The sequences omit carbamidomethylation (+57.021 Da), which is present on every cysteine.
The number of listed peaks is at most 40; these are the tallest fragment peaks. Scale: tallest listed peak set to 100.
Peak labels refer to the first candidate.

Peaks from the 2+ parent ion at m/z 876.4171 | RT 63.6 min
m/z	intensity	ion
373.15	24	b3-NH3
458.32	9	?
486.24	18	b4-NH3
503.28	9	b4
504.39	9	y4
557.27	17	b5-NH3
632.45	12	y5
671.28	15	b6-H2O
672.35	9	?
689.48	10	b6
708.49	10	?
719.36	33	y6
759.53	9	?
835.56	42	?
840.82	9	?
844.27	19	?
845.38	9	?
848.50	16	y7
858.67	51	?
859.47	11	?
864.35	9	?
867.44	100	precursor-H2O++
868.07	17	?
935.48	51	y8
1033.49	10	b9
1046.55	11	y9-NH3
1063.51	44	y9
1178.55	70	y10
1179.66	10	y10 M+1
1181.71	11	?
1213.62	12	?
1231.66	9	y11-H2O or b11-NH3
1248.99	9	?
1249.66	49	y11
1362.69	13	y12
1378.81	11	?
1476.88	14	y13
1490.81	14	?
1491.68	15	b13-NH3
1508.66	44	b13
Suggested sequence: QFNLADQSESQM[Oxidation]IPK
Posterior probability: 0.99
Elemental formula: C74H118N20O27S; Precursor mass error: +0.0 ppm; Organism: Staphylococcus aureus; Neutral mass: 1750.820 Da

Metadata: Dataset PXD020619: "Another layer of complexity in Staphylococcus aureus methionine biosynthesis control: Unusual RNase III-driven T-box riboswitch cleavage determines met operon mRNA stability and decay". The analysed material came from Staphylococcus aureus subsp. aureus str. Newman. Sample details: strain: Newman; material: cells; medium: chemically defined medium without methionine; treatment: methionine addition after methionine deprivation; dose: 10 mM methionine; time: 60 min after methionine addition; method: Orbitrap Elite, label-free. Digestion protease: trypsin. Which fragmentation method? CID. Fragment m/z values are accurate only to about 0.5.